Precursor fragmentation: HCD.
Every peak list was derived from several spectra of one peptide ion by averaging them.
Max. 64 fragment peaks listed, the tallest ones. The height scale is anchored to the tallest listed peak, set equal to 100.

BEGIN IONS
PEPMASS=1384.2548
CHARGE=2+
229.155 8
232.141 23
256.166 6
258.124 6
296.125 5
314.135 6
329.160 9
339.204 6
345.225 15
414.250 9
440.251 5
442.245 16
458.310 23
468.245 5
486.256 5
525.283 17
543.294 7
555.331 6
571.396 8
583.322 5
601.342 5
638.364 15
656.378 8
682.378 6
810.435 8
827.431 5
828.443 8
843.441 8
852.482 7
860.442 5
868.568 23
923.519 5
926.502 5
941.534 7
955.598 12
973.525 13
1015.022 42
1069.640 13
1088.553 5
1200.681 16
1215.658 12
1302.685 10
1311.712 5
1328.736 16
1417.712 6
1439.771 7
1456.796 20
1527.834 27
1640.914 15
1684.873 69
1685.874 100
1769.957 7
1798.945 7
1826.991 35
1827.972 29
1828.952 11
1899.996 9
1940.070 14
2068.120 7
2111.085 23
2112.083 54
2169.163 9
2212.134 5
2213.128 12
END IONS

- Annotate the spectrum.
  232.141 (y2) | 345.225 (y3) | 458.310 (y4) | 571.396 (y5) | 868.568 (y8) | 955.598 (y9) | 1069.640 (y10) | 1200.681 (y11) | 1328.736 (y12) | 1456.796 (y13) | 1527.834 (y14) | 1640.914 (y15) | 1769.957 (y16) | 1826.991 (y17) | 1940.070 (y18) | 2068.120 (y19) | 2169.163 (y20) | 486.256 (b5) | 828.443 (b8) | 941.534 (b9) | 1311.712 (b13) | 1439.771 (b14) | 468.245 (b5-18) | 682.378 (b7-18) | 810.435 (b8-18) | 923.519 (b9-18) | 1827.972 (y17 isotope) | 1828.952 (y17 2nd isotope)

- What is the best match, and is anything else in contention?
  * VIDGTLTQLGELAQQMNSPSLIIIGR	confident, 99%

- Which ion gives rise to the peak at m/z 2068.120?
  The m/z 2068.120 peak is y19, meaning the last 19 residues (QLGELAQQMNSPSLIIIGR), charge 1+.

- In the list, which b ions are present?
  b5, b8, b9, b13 and b14.

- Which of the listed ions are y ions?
  y2, y3, y4, y5, y8, y9, y10, y11, y12, y13, y14, y15, y16, y17, y18, y19 and y20.